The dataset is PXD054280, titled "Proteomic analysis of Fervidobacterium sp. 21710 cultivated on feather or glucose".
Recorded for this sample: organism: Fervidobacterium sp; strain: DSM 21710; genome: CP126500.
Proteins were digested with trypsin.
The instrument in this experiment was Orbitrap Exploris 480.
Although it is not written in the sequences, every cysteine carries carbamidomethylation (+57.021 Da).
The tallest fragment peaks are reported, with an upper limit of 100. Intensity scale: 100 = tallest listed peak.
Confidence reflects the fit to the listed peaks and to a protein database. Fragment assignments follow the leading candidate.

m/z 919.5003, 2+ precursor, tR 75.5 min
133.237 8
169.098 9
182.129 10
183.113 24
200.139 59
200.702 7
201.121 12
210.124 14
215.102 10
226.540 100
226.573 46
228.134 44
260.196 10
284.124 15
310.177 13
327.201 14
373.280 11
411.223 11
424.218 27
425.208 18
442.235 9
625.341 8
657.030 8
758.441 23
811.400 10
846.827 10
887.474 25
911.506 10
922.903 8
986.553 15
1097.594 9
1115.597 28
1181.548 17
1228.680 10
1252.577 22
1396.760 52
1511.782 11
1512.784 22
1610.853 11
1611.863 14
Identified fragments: 169.098 internal-PA; 200.139 a2+; 210.124 b2-H2O+; 215.102 internal-VD; 228.134 b2+; 260.196 y2+; 284.124 internal-DPA; 310.177 b3-NH3+; 327.201 b3+; 373.280 y3+; 411.223 internal-VVDP; 424.218 b4-H2O+; 425.208 b4-NH3+; 442.235 b4+; 758.441 y7+; 887.474 y8+; 986.553 y9+; 1097.594 y10-H2O+; 1115.597 y10+; 1228.680 y11+; 1396.760 y13+; 1511.782 y14+; 1610.853 y15+; 1611.863 y15+ 13C
Sequence: QVVDPAIEVEGDNVIIK
Estimated confidence: 0.99
Competing matches: none
Modifications: none
Mass error: +1.5 ppm
Cleavages seen: 10 of 16
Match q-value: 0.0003
Protein: ABC transporter substrate-binding protein (ENT77_01400, A0A7C5VNL3)
Precursor neutral mass: 1836.986 Da
Order not fixed by the main ion series: Q1-V2, P5-A6, G11-V14, I16-K17